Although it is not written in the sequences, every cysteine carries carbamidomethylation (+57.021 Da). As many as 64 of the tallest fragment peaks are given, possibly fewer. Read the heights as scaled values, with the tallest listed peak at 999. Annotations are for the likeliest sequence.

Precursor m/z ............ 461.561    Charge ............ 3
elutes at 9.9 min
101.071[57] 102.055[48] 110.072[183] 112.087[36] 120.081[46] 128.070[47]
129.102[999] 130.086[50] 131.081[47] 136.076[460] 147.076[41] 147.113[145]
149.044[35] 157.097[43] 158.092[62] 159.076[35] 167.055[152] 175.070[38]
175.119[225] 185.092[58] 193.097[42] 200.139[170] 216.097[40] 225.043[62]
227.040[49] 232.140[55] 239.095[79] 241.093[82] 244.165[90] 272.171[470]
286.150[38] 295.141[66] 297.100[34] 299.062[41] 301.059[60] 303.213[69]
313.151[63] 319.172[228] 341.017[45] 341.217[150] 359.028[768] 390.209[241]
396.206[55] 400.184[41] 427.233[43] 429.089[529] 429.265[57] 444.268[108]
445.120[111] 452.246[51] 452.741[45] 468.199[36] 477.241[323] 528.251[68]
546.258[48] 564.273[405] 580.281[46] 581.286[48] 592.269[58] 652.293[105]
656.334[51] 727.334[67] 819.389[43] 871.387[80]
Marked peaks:
175.12 → y1+ +R
232.14 → y2+ +G
319.17 → y3+ +S
390.21 → y4+ +A
477.24 → y5+ +S
564.27 → y6+ +S
727.33 → y7+ +Y
871.39 → y9+ +SG
592.27 → y12++ +PSQ
200.14 → b2+ +AK
656.33 → b7+
158.09 → y1-NH3+
546.26 → y6-H2O+
216.10 → internal-ASG
295.14 → internal-PSQ-H2O
313.15 → internal-PSQ
400.18 → internal-PSQS
101.07 → imm Q
112.09 → imm R-NH3
136.08 → imm Y
Peptide candidates:
- AKPSQSGYSSASGR: firm, 99%
Calculated mass: 1381.6586 Da
Share of listed intensity explained: 34%
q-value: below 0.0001
Neutral mass: 1381.661 Da
Stretches of unproven order: A1-K2, P3-Q5, S6-G7

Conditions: The analysed material came from Marchantia polymorpha. Protease used: trypsin. Tandem mass spectra were obtained on Q Exactive Plus by means of HCD fragmentation.